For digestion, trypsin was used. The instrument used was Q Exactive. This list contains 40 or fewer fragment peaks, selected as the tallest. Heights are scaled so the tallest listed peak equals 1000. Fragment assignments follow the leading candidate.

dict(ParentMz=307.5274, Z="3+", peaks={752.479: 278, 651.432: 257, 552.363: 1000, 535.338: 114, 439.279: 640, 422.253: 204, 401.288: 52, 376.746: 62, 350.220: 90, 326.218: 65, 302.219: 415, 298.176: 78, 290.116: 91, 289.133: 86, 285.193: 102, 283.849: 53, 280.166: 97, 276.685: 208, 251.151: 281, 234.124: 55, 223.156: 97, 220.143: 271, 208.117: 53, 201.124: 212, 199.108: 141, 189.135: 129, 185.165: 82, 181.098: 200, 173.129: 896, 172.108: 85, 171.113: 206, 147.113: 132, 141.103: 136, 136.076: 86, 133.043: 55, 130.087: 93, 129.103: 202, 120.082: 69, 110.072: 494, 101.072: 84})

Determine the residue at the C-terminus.
R, that is, arginine.

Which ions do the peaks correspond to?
{"189.135": "y1", "302.219": "y2", "439.279": "y3", "220.143": "y3++", "552.363": "y4", "276.685": "y4++", "651.432": "y5", "326.218": "y5++", "752.479": "y6", "376.746": "y6++", "283.849": "y7+++", "172.108": "y1-NH3", "285.193": "y2-NH3", "422.253": "y3-NH3", "535.338": "y4-NH3", "141.103": "a2", "171.113": "int PT-CO", "173.129": "int TV-CO", "181.098": "int PT-H2O", "199.108": "int PT", "201.124": "int TV", "223.156": "int LH-CO", "251.151": "int LH", "280.166": "int PTV-H2O", "298.176": "int PTV", "350.220": "int VLH", "110.072": "imm H"}

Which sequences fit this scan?
APTVLHLR(me) (very likely)